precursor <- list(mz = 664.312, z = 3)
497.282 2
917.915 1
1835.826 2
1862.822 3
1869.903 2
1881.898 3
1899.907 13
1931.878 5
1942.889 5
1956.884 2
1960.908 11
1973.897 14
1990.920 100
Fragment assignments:
| m/z | ion |
|---|---|
| 917.92 | y15++ |
| 497.28 | y4-NH3 |
| 1990.92 | precursor |
Sequences that fit:
1. RPPSAFFLFC[Carbamidomethyl]SENRPK, carrying a calcium ion in place of two protons (+37.947 Da) at an undetermined site - 0.40
Observed mass: 1989.914 Da

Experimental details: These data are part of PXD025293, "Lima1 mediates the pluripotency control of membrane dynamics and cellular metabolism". Source species: Mus musculus. Sample details: treatment: proximity-dependent biotinylation of Lima1 interactors; extract: anti-biotin antibody enrichment of biotinylated peptides. Protease for the digest: trypsin. Acquired on timsTOF Pro. Peaks come from MaxQuant's processed lists, in which most multiply charged fragments are given as 1+.